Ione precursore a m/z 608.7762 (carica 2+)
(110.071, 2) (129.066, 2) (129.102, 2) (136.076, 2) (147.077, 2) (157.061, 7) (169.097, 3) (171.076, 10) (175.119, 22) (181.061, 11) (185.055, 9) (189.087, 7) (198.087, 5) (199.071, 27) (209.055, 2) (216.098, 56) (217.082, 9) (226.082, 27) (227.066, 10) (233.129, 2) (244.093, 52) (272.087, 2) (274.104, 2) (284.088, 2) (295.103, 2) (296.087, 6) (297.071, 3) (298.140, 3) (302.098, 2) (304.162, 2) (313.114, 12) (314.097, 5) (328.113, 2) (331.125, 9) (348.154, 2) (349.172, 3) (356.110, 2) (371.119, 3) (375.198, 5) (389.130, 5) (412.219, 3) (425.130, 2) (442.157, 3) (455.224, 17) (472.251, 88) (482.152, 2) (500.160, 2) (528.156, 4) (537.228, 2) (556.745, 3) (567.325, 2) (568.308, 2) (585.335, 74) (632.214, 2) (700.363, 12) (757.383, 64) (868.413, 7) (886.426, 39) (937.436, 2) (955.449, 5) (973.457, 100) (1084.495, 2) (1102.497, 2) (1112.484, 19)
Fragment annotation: 169.097 [internal PA], 175.119 [y1], 189.087 [internal ES-28], 199.071 [internal ES-18], 216.098 [a2], 217.082 [internal ES], 226.082 [b2-18], 227.066 [b2-17], 244.093 [b2], 274.104 [internal SEG], 284.088 [internal EGD-18], 298.140 [internal PAE], 302.098 [internal EGD], 304.162 [y2], 313.114 [b3-18], 314.097 [b3-17], 331.125 [b3], 375.198 [y3], 389.130 [internal SEGD], 442.157 [b4-18], 455.224 [y4-17], 472.251 [y4], 500.160 [b5-17], 567.325 [y5-18], 568.308 [y5-17], 585.335 [y5], 632.214 [b6], 700.363 [y6], 757.383 [y7], 868.413 [y8-18], 886.426 [y8], 955.449 [y9-18], 973.457 [y9], 1084.495 [y10-18], 1102.497 [y10]
Peptide: NESEGDIPAER
Chance of being right: 0.99
Modifications: none; Precursor error: +0.9 ppm; Share of listed intensity explained: 85%; Bond coverage: 10 of 10; Source protein: Sodium/potassium/calcium exchanger 1 (SLC24A1, Q28139); Species: Bos taurus; Precursor neutral mass: 1215.538 Da; Cleavage: one end was not made by the enzyme; Residues the ladder does not order: none

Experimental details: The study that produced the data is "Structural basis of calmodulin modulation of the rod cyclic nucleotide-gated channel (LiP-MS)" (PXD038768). The sample comes from Bos taurus. The sample: material: rod outer segment membranes. Enzyme: trypsin. Data were collected with HCD fragmentation on Orbitrap Exploris 480.